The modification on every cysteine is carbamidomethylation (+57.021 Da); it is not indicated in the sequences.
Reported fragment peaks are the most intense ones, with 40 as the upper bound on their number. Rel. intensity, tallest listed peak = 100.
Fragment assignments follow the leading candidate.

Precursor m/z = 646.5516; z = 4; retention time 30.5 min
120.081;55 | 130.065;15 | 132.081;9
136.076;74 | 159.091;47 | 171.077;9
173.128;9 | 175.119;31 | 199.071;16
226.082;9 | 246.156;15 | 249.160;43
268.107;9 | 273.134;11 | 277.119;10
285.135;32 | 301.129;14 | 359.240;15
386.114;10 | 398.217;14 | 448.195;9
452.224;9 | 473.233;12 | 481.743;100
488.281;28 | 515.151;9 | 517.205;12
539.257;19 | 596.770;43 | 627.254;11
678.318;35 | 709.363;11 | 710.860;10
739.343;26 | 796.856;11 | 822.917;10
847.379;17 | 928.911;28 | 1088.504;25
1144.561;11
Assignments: y1 at 175.119 | y3 at 452.224 | y5 at 678.318 | y7^2 at 481.743 | y8^2 at 539.257 | y9^2 at 596.770 | y11^2 at 739.343 | y12^2 at 796.856 | y13^2 at 847.379 | y14^2 at 928.911 | y7-17^2 at 473.233 | b2-18 at 199.071 | b6-18 at 709.363 | b9-18 at 1088.504 | int. HY-28 at 273.134 | int. FH at 285.135 | int. HY at 301.129 | int. LFH at 398.217 | int. FHY at 448.195 | int. HYTD at 517.205 | Imm-F at 120.081 | Imm-Y at 136.076 | Imm-W at 159.091
Rank 1: ESILFHYTDWVDDQRPENYR
Certainty: secure, 99%
Also possible: none
Chemical formula: C116H163N31O37
Theoretical neutral mass: 2582.1826 Da
Precursor mass error: -2.1 ppm
Explained intensity: 74%
Cleavages seen: 10 of 19
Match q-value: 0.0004
Species: Homo sapiens
Observed mass: 2582.177 Da

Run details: Taxon: Homo sapiens. Experimental condition: material: serum; clinical group: HLA-conferred type 1 diabetes risk. Proteolytic enzyme: trypsin. Tandem mass spectra were obtained on Q Exactive HF by means of HCD fragmentation.